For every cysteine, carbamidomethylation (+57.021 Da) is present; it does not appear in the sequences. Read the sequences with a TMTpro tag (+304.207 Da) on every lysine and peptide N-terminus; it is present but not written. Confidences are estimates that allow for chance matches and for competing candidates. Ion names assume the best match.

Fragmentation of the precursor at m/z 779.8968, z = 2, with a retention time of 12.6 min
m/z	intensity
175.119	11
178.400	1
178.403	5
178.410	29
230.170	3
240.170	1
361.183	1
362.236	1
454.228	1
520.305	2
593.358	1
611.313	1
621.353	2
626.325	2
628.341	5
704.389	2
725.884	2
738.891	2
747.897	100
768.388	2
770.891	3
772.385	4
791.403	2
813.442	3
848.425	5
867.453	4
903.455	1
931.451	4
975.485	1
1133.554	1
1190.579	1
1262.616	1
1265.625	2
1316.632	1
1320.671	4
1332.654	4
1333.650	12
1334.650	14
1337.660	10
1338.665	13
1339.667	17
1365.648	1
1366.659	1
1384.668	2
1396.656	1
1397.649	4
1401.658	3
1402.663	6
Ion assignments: [(747.897, "precursor-CH4SO++"), (175.119, "y(1)"), (628.341, "y(6)"), (1320.671, "b(11)-CH4SO"), (867.453, "b(6)-CH4SO"), (931.451, "b(6)"), (770.891, "precursor-H2O++"), (768.388, "b(5)"), (704.389, "b(5)-CH4SO"), (621.353, "b(4)"), (1384.668, "b(11)"), (520.305, "b(3)"), (791.403, "y(7)"), (1366.659, "b(11)-H2O"), (611.313, "y(6)-NH3"), (975.485, "y(9)-CH4SO"), (362.236, "b(1)"), (593.358, "a(4)"), (361.183, "y(3)"), (903.455, "a(6)"), (1133.554, "y(11)-CH4SO")]
Leading candidate: GGTTM(+15.99)YPGIADR
Match confidence: good
Chemical formula: C60[13C]7H108N16[15N]2O22S; Bond coverage: 7 of 11; Measured neutral mass: 1557.779 Da; Specificity: one end was not made by the enzyme; Order taken from the database: G2-T3, P7-I9, A10-D11

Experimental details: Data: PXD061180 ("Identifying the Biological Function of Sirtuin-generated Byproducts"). The sample was prepared from Homo sapiens. The sample: strain: HCT116; material: cell lysate; extract: soluble fraction after 48-58 °C heat gradient; multiplexed treatments: water control, O-acetyl-ADP-ribose, ADP-ribose, nicotinamide, NAD, AMP (1 mM each). Protein digestion was performed with trypsin. Data were collected with HCD fragmentation on Orbitrap Fusion Lumos.